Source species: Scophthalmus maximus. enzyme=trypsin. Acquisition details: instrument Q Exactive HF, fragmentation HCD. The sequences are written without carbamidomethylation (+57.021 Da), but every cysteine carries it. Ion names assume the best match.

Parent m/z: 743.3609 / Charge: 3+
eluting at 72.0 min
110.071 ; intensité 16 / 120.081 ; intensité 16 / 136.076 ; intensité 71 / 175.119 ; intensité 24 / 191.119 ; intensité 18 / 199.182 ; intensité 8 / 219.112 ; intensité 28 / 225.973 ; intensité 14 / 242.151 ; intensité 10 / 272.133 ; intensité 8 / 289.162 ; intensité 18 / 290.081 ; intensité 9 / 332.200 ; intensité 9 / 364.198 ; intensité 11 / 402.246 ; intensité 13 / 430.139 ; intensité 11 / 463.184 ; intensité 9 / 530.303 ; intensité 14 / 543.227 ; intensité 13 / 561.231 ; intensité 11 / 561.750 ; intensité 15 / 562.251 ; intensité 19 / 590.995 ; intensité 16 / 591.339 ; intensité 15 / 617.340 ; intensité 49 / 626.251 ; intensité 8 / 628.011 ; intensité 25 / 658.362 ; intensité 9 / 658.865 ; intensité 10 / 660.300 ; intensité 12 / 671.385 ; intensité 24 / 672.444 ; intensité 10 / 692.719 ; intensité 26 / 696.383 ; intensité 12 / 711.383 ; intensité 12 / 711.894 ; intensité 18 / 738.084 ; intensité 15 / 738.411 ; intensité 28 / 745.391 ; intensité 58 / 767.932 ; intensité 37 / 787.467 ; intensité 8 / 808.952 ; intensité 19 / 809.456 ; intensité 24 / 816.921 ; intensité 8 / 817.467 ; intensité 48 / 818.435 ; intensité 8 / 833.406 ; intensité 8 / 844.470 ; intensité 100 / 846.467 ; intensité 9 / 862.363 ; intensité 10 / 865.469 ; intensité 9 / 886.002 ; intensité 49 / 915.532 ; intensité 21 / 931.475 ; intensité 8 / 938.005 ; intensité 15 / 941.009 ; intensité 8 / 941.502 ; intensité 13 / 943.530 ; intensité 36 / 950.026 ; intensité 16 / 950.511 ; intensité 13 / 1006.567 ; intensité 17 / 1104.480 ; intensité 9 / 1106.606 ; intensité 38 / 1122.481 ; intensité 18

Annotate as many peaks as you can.
136.076: Y immonium
175.119: y_1
242.151: int QI
272.133: y_2-NH3
289.162: y_2
290.081: b_2
364.198: y_6-H2O²⁺
402.246: y_3
430.139: b_4-H2O
463.184: int DSLM[Oxidation]
530.303: y_4
543.227: b_5-H2O
561.231: b_5
617.340: y_5
660.300: b_6
745.391: y_6
844.470: y_7
862.363: b_8
943.530: y_8
1104.480: b_10-H2O
1106.606: y_9
1122.481: b_10

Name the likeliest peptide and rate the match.
1. ECTGLVDSLM[Oxidation]YVVQSQINR - very high, 99%

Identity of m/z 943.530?
It is y_8 at m/z 943.530: the last 8 residues (VVQSQINR), charge 1+.

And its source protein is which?
Catenin delta-1-like (LOC118319242, A0A8D3BBD5), residues 535 to 553 (shared; other genes: 1).